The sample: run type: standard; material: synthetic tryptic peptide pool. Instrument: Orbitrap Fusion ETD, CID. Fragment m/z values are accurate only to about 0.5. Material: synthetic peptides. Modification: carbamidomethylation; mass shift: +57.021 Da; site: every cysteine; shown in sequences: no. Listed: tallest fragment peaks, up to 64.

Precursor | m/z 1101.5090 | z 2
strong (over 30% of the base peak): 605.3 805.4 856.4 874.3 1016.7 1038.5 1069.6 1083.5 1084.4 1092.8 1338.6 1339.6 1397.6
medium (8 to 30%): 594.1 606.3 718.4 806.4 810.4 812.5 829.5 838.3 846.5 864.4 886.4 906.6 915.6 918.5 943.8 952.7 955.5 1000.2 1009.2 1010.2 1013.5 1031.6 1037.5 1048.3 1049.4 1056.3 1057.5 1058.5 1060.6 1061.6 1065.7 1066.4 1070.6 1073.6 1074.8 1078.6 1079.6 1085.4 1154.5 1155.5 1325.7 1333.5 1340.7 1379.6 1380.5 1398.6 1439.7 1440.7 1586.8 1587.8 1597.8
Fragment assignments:
| m/z | ion |
|---|---|
| 1338.6 | y(11) |
| 805.4 | y(7) |
| 1339.6 | y(11) 13C |
| 605.3 | y(5) |
| 1092.8 | precursor-18^2+ |
| 1397.6 | b(12) |
| 1009.2 | y(17)^2+ |
| 806.4 | y(7) 13C |
| 1398.6 | b(12) 13C |
| 1440.7 | y(12) 13C |
| 952.7 | y(16)^2+ |
| 846.5 | b(8)-18 |
| 1439.7 | y(12) |
| 1380.5 | b(12)-17 |
| 918.5 | y(8) |
| 1586.8 | y(13) |
| 718.4 | y(6) |
| 1379.6 | b(12)-18 |
| 864.4 | b(8) |
| 606.3 | y(5) 13C |
| 1587.8 | y(13) 13C |
| 1597.8 | b(14) |
Proposed peptide: NALSTEM(+15.99)TPCYISLSEDVR (99%)
Modified residues: oxidation on M7 | Elemental formula: C91H148N24O35S2 | Precursor error: +2.5 ppm | Intensity explained: 39% | Bonds covered: 9 of 18 | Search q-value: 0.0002 | Measured neutral mass: 2201.003 Da | Residues the ladder does not order: N1-A2, S4-E6, P9-Y11, S15-R19